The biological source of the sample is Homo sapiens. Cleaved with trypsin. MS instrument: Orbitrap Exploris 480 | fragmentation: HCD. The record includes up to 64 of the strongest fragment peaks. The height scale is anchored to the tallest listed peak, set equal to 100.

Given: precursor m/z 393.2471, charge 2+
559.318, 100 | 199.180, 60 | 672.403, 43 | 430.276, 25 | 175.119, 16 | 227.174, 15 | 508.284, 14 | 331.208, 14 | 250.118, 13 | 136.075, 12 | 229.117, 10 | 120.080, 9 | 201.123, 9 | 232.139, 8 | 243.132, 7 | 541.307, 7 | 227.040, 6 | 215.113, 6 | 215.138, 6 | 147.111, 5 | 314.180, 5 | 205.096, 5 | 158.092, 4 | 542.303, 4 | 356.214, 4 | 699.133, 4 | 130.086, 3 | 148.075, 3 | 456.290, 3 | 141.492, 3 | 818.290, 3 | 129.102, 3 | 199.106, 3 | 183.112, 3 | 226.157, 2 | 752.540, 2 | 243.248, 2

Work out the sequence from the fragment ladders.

Precursor m/z = 393.2471, charge = 2+, neutral mass = 784.480 Da.

The y ions, taken from the C-terminus, build up from water plus a proton (19.018):
y1 175.119: +156.101 = R
y2 232.139: +57.020 = G
y3 331.208: +99.069 = V
y4 430.276: +99.068 = V
y5 559.318: +129.042 = E
y6 672.403: +113.085 = L/I
Whole peptide (MH+) minus the last y ion: 113.08 = L/I

Reading from the N-terminal end, the b series starts at a proton (1.007):
b2 227.174: +226.167 = maybe L/I + L/I
b3 356.214: +129.040 = E

Peptide matched to the spectrum: ILEVVGR, computed mass 784.481 Da. The mass differences alone cannot distinguish L from I.

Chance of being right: 0.99
Peak annotations: 559.318 is y5+ | 199.180 is a2+ | 672.403 is y6+ | 430.276 is y4+ | 175.119 is y1+ | 227.174 is b2+ | 331.208 is y3+ | 229.117 is EV internal | 201.123 is EV-CO internal | 232.139 is y2+ | 243.132 is LE internal | 541.307 is y5-H2O+ | 215.113 is y2-NH3+ | 215.138 is LE-CO internal | 314.180 is y3-NH3+ | 158.092 is y1-NH3+ | 356.214 is b3+